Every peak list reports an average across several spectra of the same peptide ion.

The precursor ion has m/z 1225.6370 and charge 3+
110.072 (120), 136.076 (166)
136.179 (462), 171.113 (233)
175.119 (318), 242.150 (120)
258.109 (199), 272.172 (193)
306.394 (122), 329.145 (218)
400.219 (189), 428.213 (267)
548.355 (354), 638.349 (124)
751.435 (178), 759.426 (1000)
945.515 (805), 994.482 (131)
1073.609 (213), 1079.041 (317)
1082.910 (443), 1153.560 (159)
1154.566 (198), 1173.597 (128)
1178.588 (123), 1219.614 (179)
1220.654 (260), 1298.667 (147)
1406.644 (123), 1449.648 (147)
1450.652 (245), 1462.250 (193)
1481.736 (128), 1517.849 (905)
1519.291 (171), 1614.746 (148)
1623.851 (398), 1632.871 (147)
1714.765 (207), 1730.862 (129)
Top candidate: VAAGEPLLAQQ(deam)HIEGHYQVDPSLFKPNADFLLR 0.45; or VAAGEPLLAQ(deam)QHIEGHYQVDPSLFKPNADFLLR 0.40
From protein: LexA repressor (lexA, P0A7C2)
Marked peaks (first sequence):
110.072 (120) (Imm-H), 136.076 (166) (Imm-Y)
136.179 (462) (unknown), 171.113 (233) (b2)
175.119 (318) (y1), 242.150 (120) (b3)
258.109 (199) (int(QQ(deam))), 272.172 (193) (unknown)
306.394 (122) (unknown), 329.145 (218) (int(AQQ(deam)))
400.219 (189) (a5), 428.213 (267) (b5)
548.355 (354) (y4), 638.349 (124) (b7)
751.435 (178) (b8), 759.426 (1000) (y13 2+)
945.515 (805) (y8), 994.482 (131) (unknown)
1073.609 (213) (y9), 1079.041 (317) (unknown)
1082.910 (443) (unknown), 1153.560 (159) (unknown)
1154.566 (198) (unknown), 1173.597 (128) (y20 2+)
1178.588 (123) (unknown), 1219.614 (179) (unknown)
1220.654 (260) (unknown), 1298.667 (147) (y22 2+)
1406.644 (123) (unknown), 1449.648 (147) (unknown)
1450.652 (245) (unknown), 1462.250 (193) (b27-H2O 2+)
1481.736 (128) (unknown), 1517.849 (905) (y13)
1519.291 (171) (y26 2+), 1614.746 (148) (unknown)
1623.851 (398) (unknown), 1632.871 (147) (y14)
1714.765 (207) (unknown), 1730.862 (129) (unknown)

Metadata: Sample: Escherichia coli. Peptide fragmentation: HCD.